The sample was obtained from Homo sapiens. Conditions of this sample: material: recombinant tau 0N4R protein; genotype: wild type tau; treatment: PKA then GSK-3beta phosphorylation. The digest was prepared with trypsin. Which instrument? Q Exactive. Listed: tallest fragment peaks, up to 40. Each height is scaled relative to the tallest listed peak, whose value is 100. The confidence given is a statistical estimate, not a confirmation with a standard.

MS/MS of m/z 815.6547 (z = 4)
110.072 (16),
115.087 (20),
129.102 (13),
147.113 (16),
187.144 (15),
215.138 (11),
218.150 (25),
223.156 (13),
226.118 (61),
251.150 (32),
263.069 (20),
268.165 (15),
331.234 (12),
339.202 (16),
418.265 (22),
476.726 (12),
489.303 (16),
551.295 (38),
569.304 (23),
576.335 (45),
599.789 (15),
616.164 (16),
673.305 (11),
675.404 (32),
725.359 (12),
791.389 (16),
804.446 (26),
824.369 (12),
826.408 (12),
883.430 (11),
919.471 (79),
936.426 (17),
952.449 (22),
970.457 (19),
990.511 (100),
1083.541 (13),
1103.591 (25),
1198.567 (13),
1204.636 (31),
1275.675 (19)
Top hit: HLSNVSSTGSIDM(ox)VDSPQLATLADEVSASLAK
Match confidence: 99%
Mods: oxidation on M13; Formula: C136H227N37O53S; Calculated monoisotopic mass: 3258.5926 Da; Mass error: -0.9 ppm; Matched intensity: 89%; Cleavages seen: 23 of 31; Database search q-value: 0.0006; Protein match: Microtubule-associated protein tau (MAPT, P10636); Species: Homo sapiens; Observed mass: 3258.590 Da; Stretches of unproven order: H1-L2, S3-V5, V14-Q18
Peak labels: 110.072: imm(H), 129.102: y1-18, 147.113: y1, 187.144: internal TL-28, 215.138: internal TL, 218.150: y2, 223.156: a2, 226.118: internal PQ, 251.150: b2, 263.069: internal DM(ox), 331.234: y3, 339.202: internal PQL, 418.265: y4, 476.726: b10-18(2+), 489.303: y5, 551.295: b5, 576.335: y6, 599.789: b12(2+), 673.305: b13(2+), 675.404: y7, 725.359: b7, 804.446: y8, 826.408: b8, 883.430: b9, 919.471: y9, 936.426: b18(2+), 952.449: b10-18, 970.457: b10, 990.511: y10, 1083.541: b11, 1103.591: y11, 1198.567: b12, 1204.636: y12, 1275.675: y13